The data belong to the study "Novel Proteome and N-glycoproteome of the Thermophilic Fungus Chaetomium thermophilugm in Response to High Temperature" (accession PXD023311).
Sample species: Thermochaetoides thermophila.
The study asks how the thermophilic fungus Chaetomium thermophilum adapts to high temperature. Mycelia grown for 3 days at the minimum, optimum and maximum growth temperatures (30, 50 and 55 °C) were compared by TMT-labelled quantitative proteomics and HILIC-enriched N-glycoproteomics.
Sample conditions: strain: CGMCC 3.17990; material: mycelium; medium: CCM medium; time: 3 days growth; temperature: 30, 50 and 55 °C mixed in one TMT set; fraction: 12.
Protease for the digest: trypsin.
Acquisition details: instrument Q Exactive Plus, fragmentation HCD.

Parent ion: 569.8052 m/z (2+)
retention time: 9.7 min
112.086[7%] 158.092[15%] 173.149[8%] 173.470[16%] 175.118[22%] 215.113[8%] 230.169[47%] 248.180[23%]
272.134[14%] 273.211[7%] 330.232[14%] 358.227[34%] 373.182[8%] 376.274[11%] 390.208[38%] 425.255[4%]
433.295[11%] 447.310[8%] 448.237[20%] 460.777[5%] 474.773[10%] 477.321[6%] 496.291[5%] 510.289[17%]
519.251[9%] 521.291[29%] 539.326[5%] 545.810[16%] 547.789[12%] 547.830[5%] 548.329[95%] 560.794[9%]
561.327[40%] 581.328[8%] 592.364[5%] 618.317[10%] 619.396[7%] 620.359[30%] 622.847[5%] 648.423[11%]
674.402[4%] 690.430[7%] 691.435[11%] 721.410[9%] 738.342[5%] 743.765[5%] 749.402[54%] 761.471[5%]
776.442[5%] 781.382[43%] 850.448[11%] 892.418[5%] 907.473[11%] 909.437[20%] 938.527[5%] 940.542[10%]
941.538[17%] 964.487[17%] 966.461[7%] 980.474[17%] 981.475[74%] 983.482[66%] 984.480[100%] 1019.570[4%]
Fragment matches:
112.086	imm R-NH3
158.092	y1-NH3
175.118	y1
215.113	y2-NH3
230.169	cleaved tag
272.134	y3-NH3
330.232	a1
358.227	b1
373.182	y4-NH3
390.208	y4
519.251	y5
521.291	b2
560.794	precursor-H2O++
592.364	a3
618.317	y6
620.359	b3
721.410	a4
749.402	b4
781.382	y7
850.448	b5
907.473	b6
964.487	b7
Peptide matches:
1. [TMT6plex]-QYVETGGR (0.99)
Precursor mass error: -2.0 ppm
Explained intensity: 38%
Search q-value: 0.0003
Taxon: Chaetomium thermophilum
Neutral mass: 1137.596 Da